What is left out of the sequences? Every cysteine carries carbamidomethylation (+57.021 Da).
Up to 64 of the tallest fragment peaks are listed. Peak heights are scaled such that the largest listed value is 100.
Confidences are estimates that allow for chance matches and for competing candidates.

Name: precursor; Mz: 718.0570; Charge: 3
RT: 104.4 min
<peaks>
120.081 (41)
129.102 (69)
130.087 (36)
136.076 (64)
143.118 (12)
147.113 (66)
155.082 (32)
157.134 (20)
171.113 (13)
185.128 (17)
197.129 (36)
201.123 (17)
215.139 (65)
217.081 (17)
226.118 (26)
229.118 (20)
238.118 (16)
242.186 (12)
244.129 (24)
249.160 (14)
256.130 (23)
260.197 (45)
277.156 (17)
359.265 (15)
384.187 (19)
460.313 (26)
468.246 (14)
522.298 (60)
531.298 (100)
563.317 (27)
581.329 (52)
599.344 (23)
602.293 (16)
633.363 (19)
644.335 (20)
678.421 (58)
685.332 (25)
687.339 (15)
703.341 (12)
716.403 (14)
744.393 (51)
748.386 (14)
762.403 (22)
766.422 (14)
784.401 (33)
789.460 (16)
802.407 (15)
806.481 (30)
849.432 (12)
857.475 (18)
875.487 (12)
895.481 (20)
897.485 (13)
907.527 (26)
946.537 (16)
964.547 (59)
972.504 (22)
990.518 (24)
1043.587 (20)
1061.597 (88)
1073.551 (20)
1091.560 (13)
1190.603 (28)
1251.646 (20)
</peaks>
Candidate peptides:
1. EIDKLYLDTPGTQFATVIK (99%)
Modified residues: none
Calculated monoisotopic mass: 2151.1463 Da
Error: +1.3 ppm
Matched intensity: 78%
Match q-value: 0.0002
Protein: SEA domain-containing protein (GEV33_010996, A0A8J6H4Q5)
Protein's organism: Tenebrio molitor
Observed mass: 2151.149 Da
Fragment ions: y1 147.113 | y2 260.197 | y3 359.265 | y4 460.313 | y6 678.421 | y7 806.481 | y8 907.527 | y9 964.547 | y10 1061.597 | y10++ 531.298 | b5 599.344 | b6 762.403 | b7 875.487 | b8 990.518 | b9 1091.560 | y1-H2O 129.102 | y1-NH3 130.087 | y2-H2O 242.186 | y7-NH3 789.460 | y9-H2O 946.537 | y10-H2O 1043.587 | y10-H2O++ 522.298 | b4-H2O 468.246 | b5-H2O 581.329 | b6-H2O 744.393 | b7-H2O 857.475 | b8-H2O 972.504 | b9-H2O 1073.551 | b14-H2O++ 802.407 | a2 215.139 | int. PG 155.082 | int. TV 201.123 | int. DT 217.081 | int. ID 229.118 | int. TPG-H2O 238.118 | int. DK 244.129 | int. LY-CO 249.160 | int. TPG 256.130 | int. LY 277.156 | int. PGTQ 384.187 | int. PGTQFA 602.293 | imm. F 120.081 | imm. Y 136.076

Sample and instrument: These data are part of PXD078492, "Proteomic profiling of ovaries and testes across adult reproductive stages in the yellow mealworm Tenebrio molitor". The sample was obtained from Tenebrio molitor. The sample: material: ovary; time: 1 days post-eclosion. Cleaved with trypsin. Fragmentation by HCD; spectra measured on Q Exactive HF.